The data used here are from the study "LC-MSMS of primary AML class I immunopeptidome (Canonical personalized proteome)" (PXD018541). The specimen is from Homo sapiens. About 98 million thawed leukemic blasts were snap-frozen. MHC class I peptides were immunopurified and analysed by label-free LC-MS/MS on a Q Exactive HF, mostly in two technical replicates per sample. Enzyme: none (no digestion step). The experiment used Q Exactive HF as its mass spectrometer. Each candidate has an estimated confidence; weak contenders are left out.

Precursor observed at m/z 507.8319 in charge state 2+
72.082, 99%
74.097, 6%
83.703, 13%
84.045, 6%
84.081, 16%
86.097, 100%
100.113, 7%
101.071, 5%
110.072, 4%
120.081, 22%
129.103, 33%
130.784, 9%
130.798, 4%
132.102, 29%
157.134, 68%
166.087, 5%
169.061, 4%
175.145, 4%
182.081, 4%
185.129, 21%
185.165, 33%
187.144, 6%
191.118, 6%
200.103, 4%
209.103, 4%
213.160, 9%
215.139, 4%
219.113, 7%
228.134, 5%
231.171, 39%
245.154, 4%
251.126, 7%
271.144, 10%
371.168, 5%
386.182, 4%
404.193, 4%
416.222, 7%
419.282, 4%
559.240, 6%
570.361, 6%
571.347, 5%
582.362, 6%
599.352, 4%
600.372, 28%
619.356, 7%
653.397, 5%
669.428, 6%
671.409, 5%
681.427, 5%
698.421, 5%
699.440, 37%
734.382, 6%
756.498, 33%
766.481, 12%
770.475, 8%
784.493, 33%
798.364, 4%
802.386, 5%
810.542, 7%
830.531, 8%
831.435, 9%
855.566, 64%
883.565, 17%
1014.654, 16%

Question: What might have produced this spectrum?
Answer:
#1 ALKKETIVL - confident

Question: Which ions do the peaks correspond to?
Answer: 132.102 is y1, 231.171 is y2, 830.531 is y7, 185.129 is b2, 570.361 is b5, 671.409 is b6, 784.493 is b7, 883.565 is b8, 213.160 is y2-H2O, 653.397 is b6-H2O, 766.481 is b7-H2O, 157.134 is a2, 756.498 is a7, 855.566 is a8, 1014.654 is precursor, 187.144 is int(TI-CO), 215.139 is int(TI), 72.082 is imm V, 84.045 is imm E-H2O, 84.081 is imm K-NH3, 86.097 is imm L/I

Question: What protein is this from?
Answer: Rho GDP-dissociation inhibitor 2 (ARHGDIB, P52566), residues 93 to 101.

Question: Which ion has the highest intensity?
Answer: That's imm L/I at m/z 86.097, in other words the immonium ion of leucine or isoleucine.